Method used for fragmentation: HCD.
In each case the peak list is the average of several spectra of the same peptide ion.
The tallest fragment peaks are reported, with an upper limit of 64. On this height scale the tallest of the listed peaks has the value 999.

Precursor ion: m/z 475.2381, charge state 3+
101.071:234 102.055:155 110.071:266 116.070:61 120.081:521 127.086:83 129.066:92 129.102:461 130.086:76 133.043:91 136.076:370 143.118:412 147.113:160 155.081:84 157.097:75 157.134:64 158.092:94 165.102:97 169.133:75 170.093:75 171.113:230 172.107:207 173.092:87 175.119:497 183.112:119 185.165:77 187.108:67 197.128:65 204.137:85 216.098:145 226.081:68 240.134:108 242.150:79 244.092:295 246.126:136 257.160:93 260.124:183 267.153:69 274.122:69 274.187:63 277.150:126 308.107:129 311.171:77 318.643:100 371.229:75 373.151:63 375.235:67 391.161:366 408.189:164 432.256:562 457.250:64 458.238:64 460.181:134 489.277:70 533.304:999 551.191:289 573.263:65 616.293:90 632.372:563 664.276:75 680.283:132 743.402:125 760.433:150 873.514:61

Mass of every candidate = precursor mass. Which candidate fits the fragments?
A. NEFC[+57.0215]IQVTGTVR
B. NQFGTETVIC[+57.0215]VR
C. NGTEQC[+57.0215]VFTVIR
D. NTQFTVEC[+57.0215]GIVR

A, which is NEFC[+57.0215]IQVTGTVR. Compare the matched b and y ions: 13 for A, 3 for B, 1 for C and 3 for D.

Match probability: 0.99
Peaks accounted for:
- y1, 175.119
- y2, 274.187
- y3, 375.235
- y4, 432.256
- y5, 533.304
- y5^2+, 267.153
- y6, 632.372
- y7, 760.433
- y8, 873.514
- b2, 244.092
- b3, 391.161
- b4, 551.191
- b5, 664.276
- y1-NH3, 158.092
- y2-NH3, 257.160
- y7-NH3, 743.402
- b2-H2O, 226.081
- b3-H2O, 373.151
- a2, 216.098
- internal IQ, 242.150
- internal C[+57.0215]I-CO, 246.126
- internal TGT, 260.124
- internal C[+57.0215]I, 274.122
- internal FC[+57.0215], 308.107
- imm. Q, 101.071
- imm. E, 102.055
- imm. F, 120.081
- imm. C(cam), 133.043